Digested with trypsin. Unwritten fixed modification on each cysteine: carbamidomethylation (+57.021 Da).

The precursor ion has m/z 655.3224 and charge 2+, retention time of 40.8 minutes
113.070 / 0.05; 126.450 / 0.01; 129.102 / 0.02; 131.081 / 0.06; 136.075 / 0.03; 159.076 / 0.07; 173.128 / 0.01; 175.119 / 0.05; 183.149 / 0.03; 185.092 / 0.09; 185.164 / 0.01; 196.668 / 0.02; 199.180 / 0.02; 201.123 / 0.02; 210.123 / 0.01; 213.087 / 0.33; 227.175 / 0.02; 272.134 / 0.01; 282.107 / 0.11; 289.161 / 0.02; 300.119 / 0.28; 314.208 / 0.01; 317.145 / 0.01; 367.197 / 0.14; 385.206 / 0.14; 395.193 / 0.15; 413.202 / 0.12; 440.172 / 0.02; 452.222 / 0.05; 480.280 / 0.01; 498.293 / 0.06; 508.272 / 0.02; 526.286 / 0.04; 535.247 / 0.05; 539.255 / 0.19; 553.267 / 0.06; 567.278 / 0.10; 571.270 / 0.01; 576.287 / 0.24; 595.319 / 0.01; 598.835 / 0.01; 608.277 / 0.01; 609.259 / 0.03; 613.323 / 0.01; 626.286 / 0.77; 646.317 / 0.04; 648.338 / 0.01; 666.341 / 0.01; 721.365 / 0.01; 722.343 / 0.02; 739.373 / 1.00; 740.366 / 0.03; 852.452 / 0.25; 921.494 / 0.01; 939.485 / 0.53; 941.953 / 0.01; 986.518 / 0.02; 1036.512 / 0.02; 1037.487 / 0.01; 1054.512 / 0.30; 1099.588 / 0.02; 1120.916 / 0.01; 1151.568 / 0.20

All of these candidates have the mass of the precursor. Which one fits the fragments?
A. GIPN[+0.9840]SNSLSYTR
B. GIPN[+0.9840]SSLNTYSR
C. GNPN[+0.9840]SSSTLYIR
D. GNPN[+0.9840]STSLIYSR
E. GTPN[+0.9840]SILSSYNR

Pick E, GTPN[+0.9840]SILSSYNR. The number of matched b and y ions is 1 for A, 1 for B, 1 for C, 1 for D and 13 for E.

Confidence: very strong
Fragment matches: 131.081 a2, 136.075 imm(Y), 159.076 b2, 173.128 internal SI-CO, 175.119 y1, 185.092 internal PN[+0.9840]-CO, 199.180 internal IL-CO, 201.123 internal SI, 213.087 internal PN[+0.9840], 227.175 internal IL, 272.134 y2-NH3, 282.107 internal PN[+0.9840]S-H2O, 289.161 y2, 300.119 internal PN[+0.9840]S, 314.208 internal SIL, 413.202 internal PN[+0.9840]SI, 440.172 b5-H2O, 452.222 y3, 526.286 internal PN[+0.9840]SIL, 539.255 y4, 567.278 y10-H2O²⁺, 571.270 b6, 576.287 y10²⁺, 608.277 y5-H2O, 609.259 y5-NH3, 626.286 y5, 646.317 precursor-H2O²⁺, 666.341 b7-H2O, 721.365 y6-H2O, 722.343 y6-NH3, 739.373 y6, 852.452 y7, 939.485 y8, 1036.512 y9-H2O, 1037.487 y9-NH3, 1054.512 y9, 1151.568 y10